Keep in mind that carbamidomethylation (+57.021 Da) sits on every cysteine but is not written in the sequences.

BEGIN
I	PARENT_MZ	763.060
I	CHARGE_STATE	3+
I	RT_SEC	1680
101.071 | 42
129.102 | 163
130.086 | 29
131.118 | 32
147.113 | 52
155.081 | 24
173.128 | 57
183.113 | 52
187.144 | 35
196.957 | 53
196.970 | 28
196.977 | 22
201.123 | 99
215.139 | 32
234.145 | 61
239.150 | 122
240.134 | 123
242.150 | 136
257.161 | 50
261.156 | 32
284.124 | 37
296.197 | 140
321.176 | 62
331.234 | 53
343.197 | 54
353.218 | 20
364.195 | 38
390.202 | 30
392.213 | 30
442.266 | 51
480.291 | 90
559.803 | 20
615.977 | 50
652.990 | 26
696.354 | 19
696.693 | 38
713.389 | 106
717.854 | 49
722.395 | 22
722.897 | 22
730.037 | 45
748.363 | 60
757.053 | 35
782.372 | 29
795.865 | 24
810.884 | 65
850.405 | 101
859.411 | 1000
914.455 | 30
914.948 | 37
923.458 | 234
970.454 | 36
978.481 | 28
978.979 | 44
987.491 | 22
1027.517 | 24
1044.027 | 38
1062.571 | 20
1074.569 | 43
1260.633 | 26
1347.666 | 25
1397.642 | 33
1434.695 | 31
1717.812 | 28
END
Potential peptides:
  VTLQKPGESSGEGLRPQMASSK, 0.99
Calculated mass: 2286.1638 Da | Intensity explained: 76% | Bonds covered: 16 of 21 | Protein match: Mediator of RNA polymerase II transcription subunit 1 (MED1, Q15648) | Residues: 1408-1429 | Organism: Homo sapiens | Order not shown by the fragments: G11-E12, G13-R15, P16-M18
Peaks accounted for: y17++ = 859.41; y18++ = 923.46; y1-H2O = 129.10; b3-H2O = 296.20; int(LQ) = 242.15; y17-H2O++ = 850.41; b2 = 201.12; y16++ = 810.88; y3 = 321.18; y2 = 234.15; y7 = 748.36; a2 = 173.13; int(TLQ) = 343.20; y1 = 147.11; b2-H2O = 183.11; b4 = 442.27; int(QK) = 257.16; y14++ = 717.85; y21+++ = 730.04; y19-NH3++ = 978.98; y10 = 1074.57; immonium Q = 101.07; y20++ = 1044.03; y20+++ isotope = 696.69; y18-NH3++ = 914.95; int(PGE) = 284.12; p-H2O+++ = 757.05; int(TL-CO) = 187.14; int(TL) = 215.14; y14 = 1434.70; y4 = 392.21; y18-H2O++ = 914.46; y15++ = 782.37; y1-NH3 = 130.09; y19-H2O++ = 978.48; y17 = 1717.81; y12 = 1260.63; y13 = 1347.67; b20++ = 1027.52; int(PG) = 155.08; y19++ = 987.49; y20+++ = 696.35

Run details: Organism: Homo sapiens. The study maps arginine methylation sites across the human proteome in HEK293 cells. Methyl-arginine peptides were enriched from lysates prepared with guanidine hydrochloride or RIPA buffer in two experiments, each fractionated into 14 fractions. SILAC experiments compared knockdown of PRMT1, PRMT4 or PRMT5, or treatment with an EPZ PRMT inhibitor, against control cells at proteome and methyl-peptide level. Cleaved with trypsin. MS2 fragmentation method: HCD.